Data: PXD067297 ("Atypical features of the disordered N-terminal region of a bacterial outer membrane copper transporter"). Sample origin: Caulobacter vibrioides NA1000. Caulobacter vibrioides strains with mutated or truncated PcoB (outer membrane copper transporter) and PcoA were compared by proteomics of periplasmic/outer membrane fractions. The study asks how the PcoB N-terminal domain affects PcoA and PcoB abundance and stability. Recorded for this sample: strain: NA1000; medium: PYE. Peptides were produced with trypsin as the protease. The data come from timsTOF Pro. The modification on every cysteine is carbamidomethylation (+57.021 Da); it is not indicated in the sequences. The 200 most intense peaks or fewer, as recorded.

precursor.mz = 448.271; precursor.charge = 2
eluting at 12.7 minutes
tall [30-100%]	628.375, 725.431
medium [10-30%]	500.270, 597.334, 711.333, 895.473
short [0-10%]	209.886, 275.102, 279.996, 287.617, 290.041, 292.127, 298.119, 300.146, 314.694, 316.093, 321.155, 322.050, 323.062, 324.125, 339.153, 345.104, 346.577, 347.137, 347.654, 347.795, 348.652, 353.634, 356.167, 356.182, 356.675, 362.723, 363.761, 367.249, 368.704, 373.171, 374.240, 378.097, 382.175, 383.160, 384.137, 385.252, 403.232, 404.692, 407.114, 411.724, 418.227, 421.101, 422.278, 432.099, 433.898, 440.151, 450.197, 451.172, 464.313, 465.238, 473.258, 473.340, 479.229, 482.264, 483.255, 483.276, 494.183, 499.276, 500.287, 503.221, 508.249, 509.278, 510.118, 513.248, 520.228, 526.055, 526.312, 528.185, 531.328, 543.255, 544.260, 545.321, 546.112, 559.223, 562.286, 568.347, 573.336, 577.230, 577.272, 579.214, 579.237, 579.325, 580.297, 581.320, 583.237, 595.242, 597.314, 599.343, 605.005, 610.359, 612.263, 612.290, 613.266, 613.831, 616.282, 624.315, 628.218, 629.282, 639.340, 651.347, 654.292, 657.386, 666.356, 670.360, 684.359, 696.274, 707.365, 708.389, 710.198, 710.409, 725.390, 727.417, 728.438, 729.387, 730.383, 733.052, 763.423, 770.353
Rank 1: AVPPIRDK
Assignment confidence: likely
Precursor neutral mass: 894.527 Da
Peaks accounted for: 314.694 is y5(2+), 531.328 is y4, 579.325 is internal PPIRD, 610.359 is y5-H2O, 628.375 is y5, 725.431 is y6